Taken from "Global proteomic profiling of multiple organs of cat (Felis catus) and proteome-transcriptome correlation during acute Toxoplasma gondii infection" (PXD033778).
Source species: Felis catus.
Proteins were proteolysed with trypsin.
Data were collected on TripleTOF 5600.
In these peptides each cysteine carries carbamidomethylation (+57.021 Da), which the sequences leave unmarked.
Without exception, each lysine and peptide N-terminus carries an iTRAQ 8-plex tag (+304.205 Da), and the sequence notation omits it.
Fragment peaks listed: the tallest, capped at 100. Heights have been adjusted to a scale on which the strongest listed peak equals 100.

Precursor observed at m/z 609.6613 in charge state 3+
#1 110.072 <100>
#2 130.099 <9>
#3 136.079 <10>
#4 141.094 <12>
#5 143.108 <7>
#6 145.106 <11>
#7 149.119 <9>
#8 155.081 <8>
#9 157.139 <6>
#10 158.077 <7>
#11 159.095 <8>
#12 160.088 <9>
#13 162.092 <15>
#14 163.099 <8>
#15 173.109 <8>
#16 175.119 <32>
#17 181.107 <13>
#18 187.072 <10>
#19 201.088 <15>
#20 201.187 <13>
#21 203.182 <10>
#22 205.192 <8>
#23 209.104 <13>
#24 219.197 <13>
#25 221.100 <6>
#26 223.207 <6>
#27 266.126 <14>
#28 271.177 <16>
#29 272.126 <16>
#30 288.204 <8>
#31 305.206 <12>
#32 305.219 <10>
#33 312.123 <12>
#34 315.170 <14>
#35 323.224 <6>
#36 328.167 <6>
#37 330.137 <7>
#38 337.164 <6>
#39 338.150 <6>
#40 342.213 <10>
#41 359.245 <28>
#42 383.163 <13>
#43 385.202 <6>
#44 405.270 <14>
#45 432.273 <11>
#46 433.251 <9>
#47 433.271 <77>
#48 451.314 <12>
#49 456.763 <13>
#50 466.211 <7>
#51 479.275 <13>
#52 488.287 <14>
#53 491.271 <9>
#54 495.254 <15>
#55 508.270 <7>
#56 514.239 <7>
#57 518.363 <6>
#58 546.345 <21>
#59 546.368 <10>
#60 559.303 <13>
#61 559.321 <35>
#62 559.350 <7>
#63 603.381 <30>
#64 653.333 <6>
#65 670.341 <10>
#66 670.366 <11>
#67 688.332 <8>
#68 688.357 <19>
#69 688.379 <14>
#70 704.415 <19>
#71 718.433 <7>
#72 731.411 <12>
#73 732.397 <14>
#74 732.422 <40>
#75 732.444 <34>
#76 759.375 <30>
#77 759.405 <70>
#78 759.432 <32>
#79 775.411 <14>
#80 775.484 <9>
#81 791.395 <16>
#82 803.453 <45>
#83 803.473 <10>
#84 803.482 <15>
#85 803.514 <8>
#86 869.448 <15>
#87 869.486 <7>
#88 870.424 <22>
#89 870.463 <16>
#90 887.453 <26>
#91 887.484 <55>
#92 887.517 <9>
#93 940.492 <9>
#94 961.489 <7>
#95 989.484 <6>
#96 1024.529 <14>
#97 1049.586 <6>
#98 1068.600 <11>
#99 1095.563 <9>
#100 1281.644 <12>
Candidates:
1. QLGEAHQAEAEALR [0.99]
Molecular formula: C70[13C]7H127N24[15N]O26
Calculated mass: 1825.9589 Da
Error: +1.7 ppm
Bond coverage: 13 of 13
Source protein: Nuclear mitotic apparatus protein 1 N-terminal hook domain-containing protein (NUMA1, A0ABI8A9V2)
Taxon: Felis catus
Assignments: imm H = 110.072 | y1 = 175.119 | int GE = 187.072 | int EA = 201.088 | int AH = 209.104 | int HQ = 266.126 | y2-NH3 = 271.177 | int AEA = 272.126 | y2 = 288.204 | int AHQ = 337.164 | int EAH = 338.150 | y3-NH3 = 342.213 | y3 = 359.245 | a1 = 405.270 | b1 = 433.271 | y4 = 488.287 | a2 = 518.363 | b2 = 546.345 | y5 = 559.321 | b3 = 603.381 | b10++ = 670.341 | y6 = 688.357 | b4 = 732.422 | y7 = 759.405 | b5 = 803.453 | y8-H2O = 869.448 | y8-NH3 = 870.424 | y8 = 887.453 | y9 = 1024.529 | y10 = 1095.563